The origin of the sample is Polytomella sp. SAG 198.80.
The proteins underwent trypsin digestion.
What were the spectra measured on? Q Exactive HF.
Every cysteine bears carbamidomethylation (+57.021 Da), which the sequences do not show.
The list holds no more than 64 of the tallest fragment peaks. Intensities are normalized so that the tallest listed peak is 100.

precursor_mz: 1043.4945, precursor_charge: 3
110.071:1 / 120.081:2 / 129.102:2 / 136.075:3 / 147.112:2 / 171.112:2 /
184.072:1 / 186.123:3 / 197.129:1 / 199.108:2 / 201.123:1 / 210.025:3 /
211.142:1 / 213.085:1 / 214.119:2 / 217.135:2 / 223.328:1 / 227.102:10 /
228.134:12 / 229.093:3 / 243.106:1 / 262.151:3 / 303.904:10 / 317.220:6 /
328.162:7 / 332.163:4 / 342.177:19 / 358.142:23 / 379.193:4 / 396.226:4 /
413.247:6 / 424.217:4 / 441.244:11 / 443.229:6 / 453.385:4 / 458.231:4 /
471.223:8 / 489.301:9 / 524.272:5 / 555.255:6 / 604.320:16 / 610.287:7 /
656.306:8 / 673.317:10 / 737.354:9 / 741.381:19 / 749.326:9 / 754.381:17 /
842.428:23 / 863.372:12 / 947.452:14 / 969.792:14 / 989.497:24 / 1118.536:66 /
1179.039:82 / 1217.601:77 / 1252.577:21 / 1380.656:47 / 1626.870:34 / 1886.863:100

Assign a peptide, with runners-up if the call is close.
LNNVMTVPEMLYDNNYVEFTHDATGIK, probability 99%

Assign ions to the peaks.
y16 (1886.863), y20++ (1179.039), y11 (1217.601), y10 (1118.536), y12 (1380.656), y9 (989.497), y8 (842.428), int PEM (358.142), y7 (741.381), b3 (342.177), b7-H2O (754.381), y6 (604.320), b2 (228.134), b4 (441.244), int PE (227.102), y5 (489.301), b6-NH3 (656.306), int PEML (471.223), int NNV (328.162), b5-NH3 (555.255), y3 (317.220), a4 (413.247), int VMT (332.163), b4-NH3 (424.217), int NN (229.093), int NV-CO (186.123), immonium Y (136.075), int NV (214.119), y1-H2O (129.102), immonium F (120.081), int PE-CO (199.108), y1 (147.112), int GI (171.112), immonium H (110.071), int VP (197.129), y4-NH3++ (201.123)

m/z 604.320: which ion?
Identity of m/z 604.320: y6 - the last 6 residues (DATGIK), charge 1+.

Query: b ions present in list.
b2, b3 and b4.

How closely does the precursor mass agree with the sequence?
The error is -0.4 ppm relative to the theoretical m/z of 1043.4950.